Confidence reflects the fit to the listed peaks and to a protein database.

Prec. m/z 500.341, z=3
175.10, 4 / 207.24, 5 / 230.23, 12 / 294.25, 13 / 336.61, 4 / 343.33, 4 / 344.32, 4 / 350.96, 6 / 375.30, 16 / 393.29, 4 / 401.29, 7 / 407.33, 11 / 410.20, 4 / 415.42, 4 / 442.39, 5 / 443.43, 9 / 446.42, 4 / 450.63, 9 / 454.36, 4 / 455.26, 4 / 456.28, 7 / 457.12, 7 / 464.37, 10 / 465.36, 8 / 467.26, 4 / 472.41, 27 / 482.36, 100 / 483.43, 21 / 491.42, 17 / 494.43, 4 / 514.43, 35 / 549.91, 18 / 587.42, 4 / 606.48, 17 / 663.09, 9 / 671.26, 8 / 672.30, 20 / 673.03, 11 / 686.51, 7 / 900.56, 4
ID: [TMT6plex]-K[TMT6plex]LLVDAILR (0.99)
PTMs: a TMT 6/10/11-plex tag on the N-terminus and a TMT 6/10/11-plex tag on K1
Molecular formula: C64[13C]8H129N15[15N]2O16
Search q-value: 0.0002
From protein: Ufm1-specific protease 2 (Ufsp2, Q99K23)
Protein positions: 159-167
Organism: Mus musculus
Measured neutral mass: 1498.001 Da
Matched peaks:
175.10  y1
294.25  y5++ or b1++
350.96  b2++
401.29  y3
407.33  b3++
472.41  y4
514.43  b5++
549.91  b6++
606.48  b7++
663.09  b8++
686.51  y6

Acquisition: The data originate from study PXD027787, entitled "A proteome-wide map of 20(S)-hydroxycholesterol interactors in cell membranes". Species: Mus musculus. Experimental condition: strain: NIH3T3; material: cell lysate; extract: biotinylated 20(S)-hydroxycholesterol probe pulldown; method: TMT10plex labelling, real-time search. Digestion: trypsin. Spectra were acquired by CID fragmentation. MS2 resolution: low (0.5 m/z tolerance).